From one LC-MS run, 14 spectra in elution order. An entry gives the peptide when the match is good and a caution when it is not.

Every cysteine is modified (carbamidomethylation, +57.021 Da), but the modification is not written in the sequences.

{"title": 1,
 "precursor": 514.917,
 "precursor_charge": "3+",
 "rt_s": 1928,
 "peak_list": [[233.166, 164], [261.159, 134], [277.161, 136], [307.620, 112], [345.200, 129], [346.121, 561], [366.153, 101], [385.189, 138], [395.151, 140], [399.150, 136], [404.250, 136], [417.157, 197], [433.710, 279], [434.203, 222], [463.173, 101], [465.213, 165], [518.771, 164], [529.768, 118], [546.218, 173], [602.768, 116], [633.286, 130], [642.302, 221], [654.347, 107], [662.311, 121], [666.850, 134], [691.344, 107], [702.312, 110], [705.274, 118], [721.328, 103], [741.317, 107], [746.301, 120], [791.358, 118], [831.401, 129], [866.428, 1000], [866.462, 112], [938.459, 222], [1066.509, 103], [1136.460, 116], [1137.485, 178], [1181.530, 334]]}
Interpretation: LFTDEAPDSYKEK - 99%
Interpreted peaks: {"233.166": "a2", "261.159": "b2", "346.121": "int(TDE)", "385.189": "y6^2", "404.250": "y3", "433.710": "y7^2", "633.286": "y11-17^2", "654.347": "y5", "866.428": "y7", "1066.509": "y9", "1181.530": "y10"}

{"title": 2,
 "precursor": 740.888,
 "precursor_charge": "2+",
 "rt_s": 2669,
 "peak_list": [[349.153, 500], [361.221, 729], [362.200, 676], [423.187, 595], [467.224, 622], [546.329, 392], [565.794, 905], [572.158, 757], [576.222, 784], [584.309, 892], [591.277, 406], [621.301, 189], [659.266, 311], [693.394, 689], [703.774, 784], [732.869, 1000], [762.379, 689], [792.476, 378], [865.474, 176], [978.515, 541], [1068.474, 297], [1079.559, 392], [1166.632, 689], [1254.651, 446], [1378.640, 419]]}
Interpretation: INSSTGEVFIATNK - 90%
Interpreted peaks: {"362.200": "y3", "546.329": "y5", "693.394": "y6", "792.476": "y7", "978.515": "y9", "1079.559": "y10"}

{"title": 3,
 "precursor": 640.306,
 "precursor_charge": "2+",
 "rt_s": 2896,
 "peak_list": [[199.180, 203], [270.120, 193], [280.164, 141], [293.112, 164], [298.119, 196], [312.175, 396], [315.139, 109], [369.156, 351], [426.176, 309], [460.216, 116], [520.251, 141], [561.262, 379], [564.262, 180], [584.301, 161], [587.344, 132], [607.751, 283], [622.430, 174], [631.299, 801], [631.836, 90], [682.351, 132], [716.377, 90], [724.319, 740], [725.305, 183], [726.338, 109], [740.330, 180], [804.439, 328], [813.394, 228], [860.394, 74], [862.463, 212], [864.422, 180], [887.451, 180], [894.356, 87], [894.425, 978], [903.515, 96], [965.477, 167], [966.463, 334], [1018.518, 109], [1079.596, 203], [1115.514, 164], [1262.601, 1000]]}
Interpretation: QWAGLYEEAGR - 90%
Interpreted peaks: {"298.119": "b2-17", "315.139": "b2", "369.156": "b3-17", "426.176": "b4-17", "561.262": "y5", "631.299": "precursor-18^2", "724.319": "y6", "894.425": "y8", "965.477": "y9"}

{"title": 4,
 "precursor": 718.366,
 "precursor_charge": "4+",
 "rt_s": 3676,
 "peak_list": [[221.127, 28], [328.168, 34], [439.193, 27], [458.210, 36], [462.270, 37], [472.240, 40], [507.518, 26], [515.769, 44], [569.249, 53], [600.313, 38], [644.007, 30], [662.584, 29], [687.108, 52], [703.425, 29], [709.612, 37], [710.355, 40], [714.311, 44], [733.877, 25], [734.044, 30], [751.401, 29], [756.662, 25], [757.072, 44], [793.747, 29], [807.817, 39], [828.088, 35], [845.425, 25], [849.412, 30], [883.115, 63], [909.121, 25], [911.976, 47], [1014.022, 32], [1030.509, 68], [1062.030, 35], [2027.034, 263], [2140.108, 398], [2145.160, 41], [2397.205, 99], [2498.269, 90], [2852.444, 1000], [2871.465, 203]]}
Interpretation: QPFTEQLPSSNRVPMKPQEVDAPFK - 90%
Interpreted peaks: {"328.168": "int(VPM)", "462.270": "y4", "472.240": "int(TEQL)", "515.769": "y9^2", "644.007": "y17^3", "714.311": "b6-17", "733.877": "b13-18^2", "911.976": "b16-18^2", "1014.022": "y18^2", "1030.509": "y9", "2027.034": "y18", "2140.108": "y19", "2397.205": "y21", "2498.269": "y22"}

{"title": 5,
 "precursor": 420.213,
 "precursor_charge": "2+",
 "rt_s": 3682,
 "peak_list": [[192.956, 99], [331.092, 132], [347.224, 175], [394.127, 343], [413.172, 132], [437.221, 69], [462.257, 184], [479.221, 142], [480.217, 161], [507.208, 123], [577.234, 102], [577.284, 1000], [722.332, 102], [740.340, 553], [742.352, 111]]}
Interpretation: VYSDLDK - 90%
Interpreted peaks: {"577.284": "y5", "722.332": "y6-18", "740.340": "y6"}

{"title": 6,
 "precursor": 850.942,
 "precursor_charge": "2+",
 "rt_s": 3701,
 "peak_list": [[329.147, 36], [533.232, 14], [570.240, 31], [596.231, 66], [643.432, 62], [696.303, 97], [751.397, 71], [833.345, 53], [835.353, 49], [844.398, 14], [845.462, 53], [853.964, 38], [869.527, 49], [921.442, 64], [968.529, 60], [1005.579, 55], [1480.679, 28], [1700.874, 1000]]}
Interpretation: AQEFGYHPEIILAGR - 90%
Interpreted peaks: {"329.147": "b3", "533.232": "b5", "696.303": "b6", "751.397": "y13^2", "833.345": "b7", "1005.579": "y9", "1700.874": "precursor"}

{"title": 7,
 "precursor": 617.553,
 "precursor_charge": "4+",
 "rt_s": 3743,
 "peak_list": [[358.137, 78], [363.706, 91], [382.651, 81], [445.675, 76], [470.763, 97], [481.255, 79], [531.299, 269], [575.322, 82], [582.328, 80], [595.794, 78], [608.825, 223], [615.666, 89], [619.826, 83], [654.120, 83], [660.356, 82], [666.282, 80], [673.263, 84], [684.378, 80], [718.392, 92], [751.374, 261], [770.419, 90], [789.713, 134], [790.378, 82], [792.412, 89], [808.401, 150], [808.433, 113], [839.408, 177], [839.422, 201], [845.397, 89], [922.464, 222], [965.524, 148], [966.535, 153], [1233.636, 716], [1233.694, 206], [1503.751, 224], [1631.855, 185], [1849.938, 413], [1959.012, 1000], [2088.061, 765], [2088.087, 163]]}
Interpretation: TDYEGGNVKPEKLNDFELGWR - 90%
Interpreted peaks: {"358.137": "int(EGGN)", "531.299": "y4", "582.328": "int(PEKLN)", "615.666": "y15^3", "660.356": "y5", "790.378": "y6-17", "1503.751": "y12", "1631.855": "y13", "1959.012": "y17", "2088.061": "y18"}

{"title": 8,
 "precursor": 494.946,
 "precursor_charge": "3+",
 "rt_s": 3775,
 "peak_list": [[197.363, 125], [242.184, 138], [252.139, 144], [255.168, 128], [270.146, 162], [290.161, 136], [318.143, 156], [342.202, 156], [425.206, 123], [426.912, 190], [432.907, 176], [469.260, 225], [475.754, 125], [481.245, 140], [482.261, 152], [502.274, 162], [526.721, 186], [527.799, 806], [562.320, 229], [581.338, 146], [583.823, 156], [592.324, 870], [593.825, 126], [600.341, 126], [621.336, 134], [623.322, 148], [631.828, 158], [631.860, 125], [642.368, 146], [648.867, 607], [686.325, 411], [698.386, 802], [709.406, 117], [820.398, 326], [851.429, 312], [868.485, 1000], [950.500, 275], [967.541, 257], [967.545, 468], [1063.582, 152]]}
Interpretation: SVLESVGIHDVLSK - 90%
Interpreted peaks: {"342.202": "int(VLE)", "527.799": "y10^2", "592.324": "y11^2", "648.867": "y12^2", "698.386": "y6", "868.485": "y8", "967.545": "y9"}

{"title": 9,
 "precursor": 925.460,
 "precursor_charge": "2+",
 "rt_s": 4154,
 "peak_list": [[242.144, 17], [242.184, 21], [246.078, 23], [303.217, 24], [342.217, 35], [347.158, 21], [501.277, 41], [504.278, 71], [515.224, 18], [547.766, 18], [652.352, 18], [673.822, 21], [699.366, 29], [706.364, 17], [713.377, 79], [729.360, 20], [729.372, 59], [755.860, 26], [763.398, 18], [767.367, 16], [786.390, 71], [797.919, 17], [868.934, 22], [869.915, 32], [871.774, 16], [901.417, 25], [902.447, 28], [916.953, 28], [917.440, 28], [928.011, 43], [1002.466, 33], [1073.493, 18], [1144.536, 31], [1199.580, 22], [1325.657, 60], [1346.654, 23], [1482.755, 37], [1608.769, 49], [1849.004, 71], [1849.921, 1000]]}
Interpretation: IQVYFIDNDEYFKR - 90%
Interpreted peaks: {"303.217": "y2", "504.278": "b4", "673.822": "y10^2", "868.934": "y13^2", "916.953": "precursor-17^2", "1199.580": "y9", "1346.654": "y10", "1608.769": "y12", "1849.921": "precursor"}

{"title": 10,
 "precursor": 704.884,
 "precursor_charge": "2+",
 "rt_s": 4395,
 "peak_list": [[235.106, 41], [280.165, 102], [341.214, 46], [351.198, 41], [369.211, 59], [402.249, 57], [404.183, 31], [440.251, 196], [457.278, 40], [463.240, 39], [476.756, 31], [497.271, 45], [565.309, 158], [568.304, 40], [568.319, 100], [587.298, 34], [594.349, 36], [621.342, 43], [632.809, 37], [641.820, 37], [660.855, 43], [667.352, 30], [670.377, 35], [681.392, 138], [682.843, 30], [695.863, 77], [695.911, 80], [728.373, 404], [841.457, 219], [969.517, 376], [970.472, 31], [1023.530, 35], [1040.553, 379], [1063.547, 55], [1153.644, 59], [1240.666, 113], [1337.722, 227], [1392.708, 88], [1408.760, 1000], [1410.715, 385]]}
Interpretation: APSLAQIYYNLR - 99%
Interpreted peaks: {"351.198": "b4-18", "369.211": "b4", "402.249": "y3", "440.251": "b5", "497.271": "int(PSLAQ)", "565.309": "y4", "568.304": "b6", "660.855": "y11-17^2", "681.392": "b7", "728.373": "y5", "841.457": "y6", "969.517": "y7", "1023.530": "y8-17", "1040.553": "y8", "1153.644": "y9", "1240.666": "y10", "1337.722": "y11", "1408.760": "precursor"}

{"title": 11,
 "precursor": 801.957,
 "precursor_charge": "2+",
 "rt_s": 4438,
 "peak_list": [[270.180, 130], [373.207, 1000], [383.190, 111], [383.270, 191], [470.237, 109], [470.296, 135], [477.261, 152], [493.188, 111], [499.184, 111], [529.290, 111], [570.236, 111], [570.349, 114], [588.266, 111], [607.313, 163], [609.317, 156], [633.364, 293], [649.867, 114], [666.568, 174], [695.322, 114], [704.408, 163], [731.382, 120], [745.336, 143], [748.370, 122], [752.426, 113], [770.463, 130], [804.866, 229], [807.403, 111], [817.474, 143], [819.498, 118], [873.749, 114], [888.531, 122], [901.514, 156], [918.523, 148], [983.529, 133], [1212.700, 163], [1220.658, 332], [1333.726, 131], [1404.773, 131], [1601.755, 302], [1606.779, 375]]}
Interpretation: VVALSTNTIAFIPEK - 50%; else VVALSTNTLAFIPEK - 50%
Mass alone cannot separate the I and L versions.
Interpreted peaks for the leading candidate: {"270.180": "b3", "373.207": "y3", "383.270": "b4", "470.296": "b5", "633.364": "y5", "704.408": "y6", "752.426": "y14^2", "817.474": "y7", "901.514": "y8-17", "918.523": "y8", "1212.700": "b12-18", "1220.658": "y11", "1333.726": "y12", "1404.773": "y13"}

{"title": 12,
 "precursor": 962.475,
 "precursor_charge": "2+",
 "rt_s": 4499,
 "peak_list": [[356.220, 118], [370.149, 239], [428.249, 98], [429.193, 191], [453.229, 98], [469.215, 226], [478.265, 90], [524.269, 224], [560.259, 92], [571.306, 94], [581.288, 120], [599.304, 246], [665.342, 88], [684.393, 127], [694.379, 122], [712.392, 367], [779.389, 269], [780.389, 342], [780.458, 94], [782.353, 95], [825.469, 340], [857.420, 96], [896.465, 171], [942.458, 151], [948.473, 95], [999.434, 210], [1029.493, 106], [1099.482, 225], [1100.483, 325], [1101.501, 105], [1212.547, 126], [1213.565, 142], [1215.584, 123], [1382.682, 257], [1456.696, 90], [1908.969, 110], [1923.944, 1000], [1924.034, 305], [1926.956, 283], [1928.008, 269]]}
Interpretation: ELLDAGILTSEEFETEK - 90%
Interpreted peaks: {"356.220": "b3", "453.229": "b4-18", "524.269": "b5-18", "571.306": "a6", "581.288": "b6-18", "599.304": "b6", "684.393": "a7", "694.379": "b7-18", "712.392": "b7", "782.353": "y6", "825.469": "b8", "1099.482": "y9", "1212.547": "y10", "1382.682": "y12", "1923.944": "precursor"}

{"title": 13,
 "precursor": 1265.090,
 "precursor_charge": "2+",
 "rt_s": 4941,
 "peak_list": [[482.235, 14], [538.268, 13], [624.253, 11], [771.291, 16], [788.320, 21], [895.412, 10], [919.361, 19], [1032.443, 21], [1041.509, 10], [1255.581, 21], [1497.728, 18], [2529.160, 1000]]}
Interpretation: LGDNADMAMIELVDFNELYNGGK - 90%
Interpreted peaks: {"538.268": "y5", "771.291": "b8-17", "788.320": "b8", "919.361": "b9", "1032.443": "b10", "1041.509": "y9", "1255.581": "y11", "1497.728": "y13", "2529.160": "precursor"}

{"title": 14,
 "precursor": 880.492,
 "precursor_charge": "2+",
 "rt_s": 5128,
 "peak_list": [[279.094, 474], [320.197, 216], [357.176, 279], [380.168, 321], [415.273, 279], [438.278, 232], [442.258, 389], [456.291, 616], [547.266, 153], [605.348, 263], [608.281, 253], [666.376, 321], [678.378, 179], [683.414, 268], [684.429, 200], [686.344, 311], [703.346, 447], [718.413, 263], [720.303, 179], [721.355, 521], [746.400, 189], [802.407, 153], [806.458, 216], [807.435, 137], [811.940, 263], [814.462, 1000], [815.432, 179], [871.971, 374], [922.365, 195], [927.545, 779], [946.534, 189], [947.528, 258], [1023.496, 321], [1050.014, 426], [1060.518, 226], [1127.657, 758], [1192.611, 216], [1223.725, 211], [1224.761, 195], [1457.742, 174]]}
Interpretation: YDGALLSILMNIPALR - 90%
Interpreted peaks: {"279.094": "b2", "357.176": "int(DGAL)", "438.278": "y4-18", "456.291": "y4", "683.414": "y6", "814.462": "y7", "815.432": "b8-18", "871.971": "precursor-17^2", "927.545": "y8", "946.534": "b9", "1127.657": "y10", "1223.725": "y11-17"}

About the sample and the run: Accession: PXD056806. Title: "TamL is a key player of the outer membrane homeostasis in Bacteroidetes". The sample is from Flavobacterium johnsoniae. Conditions of this sample: medium: CYE medium. For digestion, trypsin was used. Spectra from timsTOF Pro.